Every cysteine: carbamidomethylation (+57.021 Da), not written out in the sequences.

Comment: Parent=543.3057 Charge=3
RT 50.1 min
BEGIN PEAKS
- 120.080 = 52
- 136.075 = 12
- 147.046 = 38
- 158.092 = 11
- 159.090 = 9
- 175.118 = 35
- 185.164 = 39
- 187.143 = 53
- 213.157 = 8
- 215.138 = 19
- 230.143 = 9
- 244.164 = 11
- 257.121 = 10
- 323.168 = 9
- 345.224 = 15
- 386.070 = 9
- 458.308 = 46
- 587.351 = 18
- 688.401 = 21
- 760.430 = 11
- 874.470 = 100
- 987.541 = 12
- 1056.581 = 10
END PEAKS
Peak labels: 175.118 y1, 345.224 y3, 458.308 y4, 587.351 y5, 688.401 y6, 874.470 y8, 987.541 y9, 215.138 b2, 158.092 y1-17, 187.143 a2
ID: TLAVNAALDATELVAR - 99%
Modifications: none
Formula: C70H122N20O24
Precursor mass error: +0.7 ppm
Matched intensity: 59%
Bonds covered: 8 of 15
Protein match: T-complex protein 1 subunit alpha (TGGT1_229990, A0A125YJ01)
Measured neutral mass: 1626.895 Da
Stretches of unproven order: T1-L2, A3-A7, D9-A10, V14-A15

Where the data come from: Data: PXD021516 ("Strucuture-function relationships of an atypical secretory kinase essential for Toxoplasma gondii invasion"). Sample species: Toxoplasma gondii GT1. The enzyme used for digestion was trypsin. Instrument = Q Exactive Plus.